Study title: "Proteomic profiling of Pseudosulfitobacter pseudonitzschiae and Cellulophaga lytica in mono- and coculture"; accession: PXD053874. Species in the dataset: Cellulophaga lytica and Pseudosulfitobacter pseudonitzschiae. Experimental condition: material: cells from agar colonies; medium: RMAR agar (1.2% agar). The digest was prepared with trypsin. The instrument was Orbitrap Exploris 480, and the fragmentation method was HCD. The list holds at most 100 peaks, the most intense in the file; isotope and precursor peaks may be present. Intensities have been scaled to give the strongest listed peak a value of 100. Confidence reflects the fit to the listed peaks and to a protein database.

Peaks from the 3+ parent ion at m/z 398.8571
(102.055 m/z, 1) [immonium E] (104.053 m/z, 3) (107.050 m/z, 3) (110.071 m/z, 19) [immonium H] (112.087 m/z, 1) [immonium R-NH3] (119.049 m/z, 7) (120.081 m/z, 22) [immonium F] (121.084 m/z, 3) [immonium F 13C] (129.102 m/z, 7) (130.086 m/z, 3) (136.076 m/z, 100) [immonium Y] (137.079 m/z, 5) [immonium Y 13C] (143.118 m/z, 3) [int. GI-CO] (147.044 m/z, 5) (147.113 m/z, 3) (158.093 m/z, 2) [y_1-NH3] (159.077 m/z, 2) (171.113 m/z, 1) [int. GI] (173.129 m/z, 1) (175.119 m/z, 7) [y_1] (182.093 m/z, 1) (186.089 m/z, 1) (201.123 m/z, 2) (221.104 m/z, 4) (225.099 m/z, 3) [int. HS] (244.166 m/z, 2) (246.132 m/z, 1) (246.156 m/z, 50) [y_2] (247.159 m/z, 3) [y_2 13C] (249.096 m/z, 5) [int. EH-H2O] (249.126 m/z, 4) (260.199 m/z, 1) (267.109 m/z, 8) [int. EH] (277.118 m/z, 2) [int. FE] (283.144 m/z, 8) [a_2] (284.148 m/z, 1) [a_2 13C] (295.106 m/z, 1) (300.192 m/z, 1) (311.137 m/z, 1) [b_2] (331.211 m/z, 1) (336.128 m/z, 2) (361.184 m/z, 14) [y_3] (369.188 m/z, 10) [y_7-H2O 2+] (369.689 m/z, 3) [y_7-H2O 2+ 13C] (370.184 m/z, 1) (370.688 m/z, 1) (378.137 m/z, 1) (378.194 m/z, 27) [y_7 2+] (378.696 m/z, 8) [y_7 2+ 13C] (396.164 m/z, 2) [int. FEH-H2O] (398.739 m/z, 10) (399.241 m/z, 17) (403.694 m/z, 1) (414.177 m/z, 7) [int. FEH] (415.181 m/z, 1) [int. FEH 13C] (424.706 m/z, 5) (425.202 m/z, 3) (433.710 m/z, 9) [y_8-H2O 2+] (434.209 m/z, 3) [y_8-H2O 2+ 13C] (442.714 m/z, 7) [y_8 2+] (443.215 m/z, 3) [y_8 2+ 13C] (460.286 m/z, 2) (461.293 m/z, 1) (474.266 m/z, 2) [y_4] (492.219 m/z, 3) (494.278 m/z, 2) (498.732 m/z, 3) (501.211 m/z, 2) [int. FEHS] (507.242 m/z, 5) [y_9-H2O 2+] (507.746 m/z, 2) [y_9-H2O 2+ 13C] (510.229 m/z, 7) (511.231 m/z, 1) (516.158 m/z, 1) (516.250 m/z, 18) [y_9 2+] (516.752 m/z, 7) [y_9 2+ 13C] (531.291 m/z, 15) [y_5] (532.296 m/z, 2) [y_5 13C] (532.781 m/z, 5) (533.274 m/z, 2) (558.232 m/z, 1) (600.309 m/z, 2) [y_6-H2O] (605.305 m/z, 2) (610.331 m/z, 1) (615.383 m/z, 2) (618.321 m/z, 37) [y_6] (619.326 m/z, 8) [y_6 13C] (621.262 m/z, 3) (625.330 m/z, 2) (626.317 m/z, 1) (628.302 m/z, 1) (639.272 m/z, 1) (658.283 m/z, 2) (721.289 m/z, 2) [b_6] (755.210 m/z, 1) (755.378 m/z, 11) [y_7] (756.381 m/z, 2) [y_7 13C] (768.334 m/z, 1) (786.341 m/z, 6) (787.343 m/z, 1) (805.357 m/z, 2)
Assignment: YFEHSGIDAR (prob. 0.99)
Molecular formula: C53H75N15O17
Precursor error: +2.5 ppm
Cleavages seen: 9 of 9
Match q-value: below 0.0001
Taxon: Cellulophaga lytica
Observed mass: 1193.549 Da